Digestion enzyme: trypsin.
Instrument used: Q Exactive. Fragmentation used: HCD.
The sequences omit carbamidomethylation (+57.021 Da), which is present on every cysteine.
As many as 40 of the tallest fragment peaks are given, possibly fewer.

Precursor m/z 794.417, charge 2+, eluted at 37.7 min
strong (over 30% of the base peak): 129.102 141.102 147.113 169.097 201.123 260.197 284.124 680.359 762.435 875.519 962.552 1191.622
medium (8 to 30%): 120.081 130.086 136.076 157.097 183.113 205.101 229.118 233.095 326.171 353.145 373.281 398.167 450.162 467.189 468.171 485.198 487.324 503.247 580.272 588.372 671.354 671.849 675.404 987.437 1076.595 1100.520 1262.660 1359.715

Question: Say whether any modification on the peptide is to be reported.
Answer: The answer is no.

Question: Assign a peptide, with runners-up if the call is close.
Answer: DLPADNSLSSTNILK
Estimated confidence: 0.99

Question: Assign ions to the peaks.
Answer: 147.11 is y1, 260.20 is y2, 373.28 is y3, 487.32 is y4, 588.37 is y5, 675.40 is y6, 762.44 is y7, 875.52 is y8, 962.55 is y9, 1076.60 is y10, 1191.62 is y11, 1262.66 is y12, 1359.72 is y13, 680.36 is y13++, 229.12 is b2, 326.17 is b3, 129.10 is y1-H2O, 130.09 is y1-NH3, 671.35 is y13-H2O++, 671.85 is y13-NH3++, 201.12 is a2, 141.10 is PA-CO internal, 169.10 is PA internal, 284.12 is PAD internal, 398.17 is PADN internal, 485.20 is PADNS internal

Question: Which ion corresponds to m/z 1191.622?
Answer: m/z 1191.622 is assigned as y11, that is, the last 11 residues (DNSLSSTNILK), charge 1+.

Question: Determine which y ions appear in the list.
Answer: y1, y2, y3, y4, y5, y6, y7, y8, y9, y10, y11, y12 and y13.

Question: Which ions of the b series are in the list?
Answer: b2 and b3.

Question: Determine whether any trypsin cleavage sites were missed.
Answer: No, none.